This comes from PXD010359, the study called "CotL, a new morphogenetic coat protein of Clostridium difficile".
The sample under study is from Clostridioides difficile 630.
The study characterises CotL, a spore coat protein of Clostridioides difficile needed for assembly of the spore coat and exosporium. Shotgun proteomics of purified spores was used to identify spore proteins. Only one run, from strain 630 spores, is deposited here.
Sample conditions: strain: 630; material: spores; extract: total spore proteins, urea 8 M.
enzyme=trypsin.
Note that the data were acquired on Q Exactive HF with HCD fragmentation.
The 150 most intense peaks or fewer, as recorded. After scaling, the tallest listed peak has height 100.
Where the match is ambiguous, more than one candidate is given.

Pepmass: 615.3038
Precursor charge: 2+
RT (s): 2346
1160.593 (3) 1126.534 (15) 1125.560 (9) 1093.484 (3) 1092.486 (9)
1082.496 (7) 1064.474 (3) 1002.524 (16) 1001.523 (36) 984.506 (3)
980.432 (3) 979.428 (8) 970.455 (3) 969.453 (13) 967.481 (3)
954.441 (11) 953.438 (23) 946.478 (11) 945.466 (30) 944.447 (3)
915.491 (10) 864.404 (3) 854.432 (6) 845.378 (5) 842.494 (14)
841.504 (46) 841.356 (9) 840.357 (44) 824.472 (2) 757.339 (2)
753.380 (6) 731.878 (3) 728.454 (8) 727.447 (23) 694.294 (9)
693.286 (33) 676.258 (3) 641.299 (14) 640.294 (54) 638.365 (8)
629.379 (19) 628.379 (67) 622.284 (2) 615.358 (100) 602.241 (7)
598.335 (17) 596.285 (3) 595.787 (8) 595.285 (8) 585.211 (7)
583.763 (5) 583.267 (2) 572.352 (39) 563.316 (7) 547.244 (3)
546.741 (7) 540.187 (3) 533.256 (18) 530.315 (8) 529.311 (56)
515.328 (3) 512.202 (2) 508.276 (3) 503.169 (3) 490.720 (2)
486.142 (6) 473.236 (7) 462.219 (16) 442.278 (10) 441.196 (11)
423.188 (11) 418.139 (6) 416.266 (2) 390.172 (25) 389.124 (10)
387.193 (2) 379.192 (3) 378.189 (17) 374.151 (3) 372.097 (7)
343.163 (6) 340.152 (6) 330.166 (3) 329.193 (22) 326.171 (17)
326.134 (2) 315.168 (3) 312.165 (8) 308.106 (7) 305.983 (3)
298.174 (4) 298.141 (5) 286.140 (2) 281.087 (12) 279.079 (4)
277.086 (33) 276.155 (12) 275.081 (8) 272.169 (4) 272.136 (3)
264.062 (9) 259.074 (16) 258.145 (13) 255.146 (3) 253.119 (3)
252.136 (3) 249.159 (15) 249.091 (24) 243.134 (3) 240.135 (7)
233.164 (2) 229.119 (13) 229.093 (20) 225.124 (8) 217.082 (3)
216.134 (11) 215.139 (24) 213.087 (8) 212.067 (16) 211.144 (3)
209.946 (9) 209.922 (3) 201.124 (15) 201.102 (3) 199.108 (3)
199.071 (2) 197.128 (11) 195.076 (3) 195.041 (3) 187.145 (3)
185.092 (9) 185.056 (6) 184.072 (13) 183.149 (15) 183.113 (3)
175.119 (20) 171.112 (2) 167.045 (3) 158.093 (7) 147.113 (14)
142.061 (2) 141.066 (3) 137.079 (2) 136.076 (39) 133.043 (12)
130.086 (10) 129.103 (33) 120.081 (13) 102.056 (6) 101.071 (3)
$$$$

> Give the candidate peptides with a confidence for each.
1) NNC[+57.0215]NVVSLGPR, 0.99

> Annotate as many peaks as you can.
y(1) (175.119), y(2) (272.169), y(3) (329.193), y(4) (442.278), y(5) (529.311), y(6) (628.379), y(7) (727.447), y(9) (1001.523), b(2) (229.093), b(3) (389.124), b(4) (503.169), b(5) (602.241), y(1)-NH3 (158.093), y(2)-NH3 (255.146), y(3)-NH3 (312.165), y(8)-NH3 (824.472), b(2)-NH3 (212.067), b(3)-NH3 (372.097), b(4)-NH3 (486.142), b(5)-NH3 (585.211), SLG-H2O internal (240.135), SLG internal (258.145), C[+57.0215]NV internal (374.151), imm C(cam) (133.043), y(5) 13C (530.315), y(6) 13C (629.379), y(7) 13C (728.454), y(9) 13C (1002.524)

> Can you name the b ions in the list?
b2, b3, b4 and b5.

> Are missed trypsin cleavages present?
None.

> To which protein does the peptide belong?
Ribosomal RNA small subunit methyltransferase E (CD630_24490, Q182D6), residues 216 to 226.

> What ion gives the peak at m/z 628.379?
m/z 628.379 corresponds to y(6), i.e. the last 6 residues (VSLGPR), charge 1+.